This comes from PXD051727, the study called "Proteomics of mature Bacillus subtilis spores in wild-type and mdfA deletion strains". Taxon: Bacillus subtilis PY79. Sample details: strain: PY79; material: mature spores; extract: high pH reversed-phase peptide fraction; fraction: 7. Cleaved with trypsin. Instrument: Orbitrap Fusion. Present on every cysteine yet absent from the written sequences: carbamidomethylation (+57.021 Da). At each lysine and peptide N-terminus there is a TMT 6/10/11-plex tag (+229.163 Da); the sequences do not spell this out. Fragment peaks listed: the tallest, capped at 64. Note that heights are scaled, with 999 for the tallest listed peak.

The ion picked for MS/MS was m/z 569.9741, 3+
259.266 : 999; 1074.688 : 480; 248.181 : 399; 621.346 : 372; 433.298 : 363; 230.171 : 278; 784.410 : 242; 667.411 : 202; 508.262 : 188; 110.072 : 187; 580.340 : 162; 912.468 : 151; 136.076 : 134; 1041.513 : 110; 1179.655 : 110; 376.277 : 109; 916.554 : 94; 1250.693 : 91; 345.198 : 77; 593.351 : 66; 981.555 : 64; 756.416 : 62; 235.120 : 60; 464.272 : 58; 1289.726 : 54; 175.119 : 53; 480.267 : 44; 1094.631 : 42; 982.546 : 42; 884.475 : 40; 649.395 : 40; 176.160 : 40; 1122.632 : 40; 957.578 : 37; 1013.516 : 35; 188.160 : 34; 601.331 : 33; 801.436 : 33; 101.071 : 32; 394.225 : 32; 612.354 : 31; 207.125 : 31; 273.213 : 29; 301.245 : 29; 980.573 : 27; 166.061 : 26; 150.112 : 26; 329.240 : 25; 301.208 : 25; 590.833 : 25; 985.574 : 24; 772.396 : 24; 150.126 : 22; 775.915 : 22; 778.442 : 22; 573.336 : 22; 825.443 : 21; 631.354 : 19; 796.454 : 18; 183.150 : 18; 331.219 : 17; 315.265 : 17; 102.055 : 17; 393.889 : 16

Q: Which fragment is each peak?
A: {"376.277": "y1 +K", "433.298": "y2 +G", "667.411": "y4 +PH", "796.454": "y5 +E", "345.198": "b1 +D", "508.262": "b2 +Y", "621.346": "b3 +L", "784.410": "b4 +Y", "912.468": "b5 +Q", "1041.513": "b6 +E", "778.442": "y5-H2O", "480.267": "a2", "593.351": "a3", "756.416": "a4", "884.475": "a5", "1013.516": "a6", "101.071": "imm(Q)", "102.055": "imm(E)", "110.072": "imm(H)", "136.076": "imm(Y)", "230.171": "whole tag"}

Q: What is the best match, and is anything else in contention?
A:
1. DYLYQEPHGK | 99%

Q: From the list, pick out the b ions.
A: b1, b2, b3, b4, b5 and b6.

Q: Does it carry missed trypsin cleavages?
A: There are none.